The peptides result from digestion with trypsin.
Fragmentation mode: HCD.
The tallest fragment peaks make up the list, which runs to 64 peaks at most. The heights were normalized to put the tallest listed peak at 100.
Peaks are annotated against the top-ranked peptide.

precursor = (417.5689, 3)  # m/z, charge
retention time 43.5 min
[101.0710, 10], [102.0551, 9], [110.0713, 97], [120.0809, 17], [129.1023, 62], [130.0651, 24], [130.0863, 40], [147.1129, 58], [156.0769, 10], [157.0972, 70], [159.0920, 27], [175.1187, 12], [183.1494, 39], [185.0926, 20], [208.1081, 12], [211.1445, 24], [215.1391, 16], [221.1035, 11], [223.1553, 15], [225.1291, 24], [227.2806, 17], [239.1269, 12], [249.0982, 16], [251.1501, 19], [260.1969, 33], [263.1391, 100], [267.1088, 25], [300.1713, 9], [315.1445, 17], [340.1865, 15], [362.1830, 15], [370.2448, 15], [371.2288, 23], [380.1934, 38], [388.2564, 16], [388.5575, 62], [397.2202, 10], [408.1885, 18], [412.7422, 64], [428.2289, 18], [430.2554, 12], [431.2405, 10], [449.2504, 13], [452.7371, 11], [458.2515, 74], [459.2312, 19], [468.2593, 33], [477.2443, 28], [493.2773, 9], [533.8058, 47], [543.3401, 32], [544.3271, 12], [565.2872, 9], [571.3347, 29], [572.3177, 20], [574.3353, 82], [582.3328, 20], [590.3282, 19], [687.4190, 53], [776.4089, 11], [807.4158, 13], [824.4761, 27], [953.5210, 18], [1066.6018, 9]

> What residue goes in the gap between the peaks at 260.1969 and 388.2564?
Spacing 128.0595 -> glutamine (Q), residue mass 128.0586.

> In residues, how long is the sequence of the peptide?
Its length is 10 residues.

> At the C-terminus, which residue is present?
Lysine [K].

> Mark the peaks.
H immonium: 110.0713
y4: 574.3353
a2: 157.0972
y6^2: 412.7422
y1-H2O: 129.1023
y9^3: 388.5575
y1: 147.1129
y5: 687.4190
y8^2: 533.8058
y1-NH3: 130.0863
internal PL-CO: 183.1494
internal LEH: 380.1934
y7-H2O^2: 468.2593
y2: 260.1969
internal PLEH: 477.2443
y6: 824.4761
W immonium: 159.0920
internal EH: 267.1088
internal PL: 211.1445
y3-NH3: 371.2288
b2: 185.0926
y9^2: 582.3328
internal HL: 251.1501
internal PLEHL: 590.3282
y7: 953.5210
internal LWQ: 428.2289
internal WQ: 315.1445
y3: 388.2564
internal EH-H2O: 249.0982
internal LEH-H2O: 362.1830
internal PLE: 340.1865
internal HL-CO: 223.1553
y3-H2O: 370.2448
internal PLEHLW: 776.4089
Q immonium: 101.0710
E immonium: 102.0551
internal LEHL: 493.2773
y8: 1066.6018
internal LW: 300.1713
internal HLWQ: 565.2872

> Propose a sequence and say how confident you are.
SPLEHLWQLK 0.99